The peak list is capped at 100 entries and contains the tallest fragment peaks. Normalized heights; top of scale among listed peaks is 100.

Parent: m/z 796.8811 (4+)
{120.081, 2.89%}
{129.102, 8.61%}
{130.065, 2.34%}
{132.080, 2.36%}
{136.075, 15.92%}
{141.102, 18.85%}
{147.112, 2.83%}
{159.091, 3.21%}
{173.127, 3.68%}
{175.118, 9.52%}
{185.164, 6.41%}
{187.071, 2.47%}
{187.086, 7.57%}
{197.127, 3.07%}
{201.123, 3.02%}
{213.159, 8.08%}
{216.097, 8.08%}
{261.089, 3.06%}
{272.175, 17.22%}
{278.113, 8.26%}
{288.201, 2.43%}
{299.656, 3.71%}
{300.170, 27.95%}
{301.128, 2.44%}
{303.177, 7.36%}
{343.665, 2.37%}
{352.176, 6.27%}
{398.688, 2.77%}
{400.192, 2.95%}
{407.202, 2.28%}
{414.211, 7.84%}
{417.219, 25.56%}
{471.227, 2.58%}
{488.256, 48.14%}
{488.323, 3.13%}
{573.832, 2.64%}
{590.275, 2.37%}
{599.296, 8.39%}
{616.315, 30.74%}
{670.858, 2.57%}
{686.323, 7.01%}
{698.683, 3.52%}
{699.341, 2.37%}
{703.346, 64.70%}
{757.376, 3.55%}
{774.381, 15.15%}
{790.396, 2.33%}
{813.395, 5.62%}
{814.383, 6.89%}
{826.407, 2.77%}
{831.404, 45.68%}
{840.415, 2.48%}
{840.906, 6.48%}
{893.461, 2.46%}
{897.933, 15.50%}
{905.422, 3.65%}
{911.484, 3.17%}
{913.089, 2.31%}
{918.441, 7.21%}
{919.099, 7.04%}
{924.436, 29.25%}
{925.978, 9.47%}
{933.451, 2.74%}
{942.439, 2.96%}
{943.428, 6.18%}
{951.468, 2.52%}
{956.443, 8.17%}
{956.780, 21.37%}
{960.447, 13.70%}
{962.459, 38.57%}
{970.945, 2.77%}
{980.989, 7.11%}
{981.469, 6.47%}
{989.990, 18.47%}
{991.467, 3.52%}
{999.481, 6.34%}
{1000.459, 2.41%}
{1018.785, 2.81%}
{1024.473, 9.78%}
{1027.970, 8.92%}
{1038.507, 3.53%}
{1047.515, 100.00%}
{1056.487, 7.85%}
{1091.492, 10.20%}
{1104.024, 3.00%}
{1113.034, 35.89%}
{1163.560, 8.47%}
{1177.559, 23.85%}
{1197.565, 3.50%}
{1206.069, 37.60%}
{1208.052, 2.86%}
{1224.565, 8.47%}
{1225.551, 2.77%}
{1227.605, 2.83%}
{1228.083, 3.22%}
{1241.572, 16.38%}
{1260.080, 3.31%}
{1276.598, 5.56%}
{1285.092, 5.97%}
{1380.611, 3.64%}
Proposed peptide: LWNPRPESEDLTGRVVEDMEGASQANQR
Conf.: 0.99
Modifications: none
Formula: C132H210N42O48S
Monoisotopic mass: 3183.5003 Da
Taxon: Homo sapiens
Residues whose order the peaks leave open: P4-E7, S8-E9, T12-R14, V15-E17
Fragment matches:
159.091  Imm-W
175.118  y1
187.071  internal-EG
216.097  internal-SQ
261.089  internal-ME
272.175  a2
300.170  b2
301.128  internal-WN
303.177  y2
343.665  y6-NH3 2+
352.176  y6 2+
400.192  y3-NH3
407.202  y8-H2O 2+
414.211  b3
417.219  y3
471.227  y4-NH3
488.256  y4
599.296  y5-NH3
616.315  y5
686.323  y6-NH3
698.683  b18 3+
703.346  y6
774.381  y7
813.395  y8-H2O
814.383  y8-NH3
826.407  b14 2+
831.404  y8
893.461  b7
924.436  y17 2+
942.439  y9-H2O
943.428  y9-NH3
960.447  y9
962.459  y26 3+
980.989  y18 2+
989.990  b17 2+
1024.473  y27 3+
1038.507  y19 2+
1047.515  b18 2+
1091.492  y10
1104.024  b19-H2O 2+
1113.034  b19 2+
1177.559  b20 2+
1197.565  b21-NH3 2+
1206.069  b21 2+
1224.565  b10
1241.572  b22 2+
1276.598  b23-NH3 2+
1285.092  b23 2+

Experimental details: The sample material stems from Homo sapiens. The enzyme used for digestion was trypsin. These are HCD spectra.